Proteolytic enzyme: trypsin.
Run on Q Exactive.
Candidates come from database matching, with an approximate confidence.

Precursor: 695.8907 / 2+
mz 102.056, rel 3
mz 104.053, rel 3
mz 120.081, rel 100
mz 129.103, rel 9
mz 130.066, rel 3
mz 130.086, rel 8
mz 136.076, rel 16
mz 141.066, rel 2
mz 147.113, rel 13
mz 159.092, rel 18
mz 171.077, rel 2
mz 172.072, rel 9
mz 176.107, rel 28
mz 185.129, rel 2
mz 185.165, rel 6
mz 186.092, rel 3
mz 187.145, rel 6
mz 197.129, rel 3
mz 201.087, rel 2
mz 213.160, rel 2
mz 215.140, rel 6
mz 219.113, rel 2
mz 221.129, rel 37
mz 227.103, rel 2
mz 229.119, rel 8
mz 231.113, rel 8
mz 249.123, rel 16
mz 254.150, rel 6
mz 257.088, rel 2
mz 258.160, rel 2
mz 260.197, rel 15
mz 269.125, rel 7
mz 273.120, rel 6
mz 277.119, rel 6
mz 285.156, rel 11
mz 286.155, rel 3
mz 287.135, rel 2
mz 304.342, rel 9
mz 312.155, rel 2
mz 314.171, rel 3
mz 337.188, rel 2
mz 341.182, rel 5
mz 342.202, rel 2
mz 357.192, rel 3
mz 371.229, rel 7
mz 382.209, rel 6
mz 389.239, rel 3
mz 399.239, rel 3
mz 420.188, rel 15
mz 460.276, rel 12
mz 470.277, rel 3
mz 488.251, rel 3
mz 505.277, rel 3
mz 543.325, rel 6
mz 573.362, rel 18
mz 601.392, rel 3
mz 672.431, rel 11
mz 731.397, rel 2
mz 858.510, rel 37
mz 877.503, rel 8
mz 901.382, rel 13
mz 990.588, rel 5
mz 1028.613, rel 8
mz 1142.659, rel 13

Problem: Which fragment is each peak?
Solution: 102.06: imm(E), 120.08: imm(F), 129.10: y1-H2O, 130.09: y1-NH3, 147.11: y1, 159.09: imm(W), 172.07: int(NG), 185.13: int(LA), 185.17: int(VL-CO), 201.09: int(AE), 213.16: int(VL), 221.13: a2, 231.11: b2-H2O, 249.12: b2, 258.16: int(WV-CO), 260.20: y2, 273.12: int(TNG), 285.16: int(NGI), 286.16: int(WV), 314.17: int(LAE), 357.19: int(GIW), 371.23: y3-H2O, 389.24: y3, 399.24: int(IWV), 420.19: b4, 460.28: y4, 470.28: int(WVLA), 573.36: y5, 672.43: y6, 858.51: y7, 1028.61: y9, 1142.66: y10

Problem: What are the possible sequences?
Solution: FTNGIWVLAELK (0.99)